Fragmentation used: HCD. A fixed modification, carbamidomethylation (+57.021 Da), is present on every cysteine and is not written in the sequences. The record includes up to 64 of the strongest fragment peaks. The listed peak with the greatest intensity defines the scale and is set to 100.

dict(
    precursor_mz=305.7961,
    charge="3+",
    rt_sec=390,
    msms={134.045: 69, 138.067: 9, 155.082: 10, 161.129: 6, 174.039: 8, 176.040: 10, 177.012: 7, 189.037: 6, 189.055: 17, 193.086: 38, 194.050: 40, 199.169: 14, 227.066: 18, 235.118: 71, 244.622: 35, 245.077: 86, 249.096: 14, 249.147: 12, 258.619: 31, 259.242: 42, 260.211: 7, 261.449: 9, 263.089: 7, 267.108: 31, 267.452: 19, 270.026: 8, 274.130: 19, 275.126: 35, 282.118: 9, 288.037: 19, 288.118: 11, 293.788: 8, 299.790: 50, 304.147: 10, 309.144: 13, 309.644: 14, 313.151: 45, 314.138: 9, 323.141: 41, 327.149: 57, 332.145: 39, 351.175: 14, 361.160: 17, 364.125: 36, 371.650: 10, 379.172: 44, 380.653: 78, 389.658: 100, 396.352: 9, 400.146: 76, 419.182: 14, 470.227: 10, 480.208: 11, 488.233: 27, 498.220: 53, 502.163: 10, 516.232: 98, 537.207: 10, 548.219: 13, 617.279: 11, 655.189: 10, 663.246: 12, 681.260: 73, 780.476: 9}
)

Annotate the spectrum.
ion	m/z
y(1) +D	134.045
y(2) +E	263.089
y(3) +H	400.146
y(4) +H	537.207
y(6) +GS	681.260
y(7)²⁺ +P	389.658
b(2) +HP	235.118
b(4) +GS	379.172
b(5) +H	516.232
b(5)²⁺	258.619
b(6)²⁺ +H	327.149
y(2)-H2O	245.077
y(6)-H2O	663.246
y(7)-H2O²⁺	380.653
b(3)-H2O	274.130
b(4)-H2O	361.160
b(5)-H2O	498.220
precursor-H2O³⁺	299.790
PG internal	155.082
HE internal	267.108
HH internal	275.126
GSH internal	282.118
GSHH internal	419.182

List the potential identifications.
1. HPGSHHED - 99%

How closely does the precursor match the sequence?
We calculate m/z 305.7950, so the error is +3.7 ppm.

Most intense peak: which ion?
m/z: 389.658 | Ion: y(7)²⁺ | Description: the last 7 residues (PGSHHED), charge 2+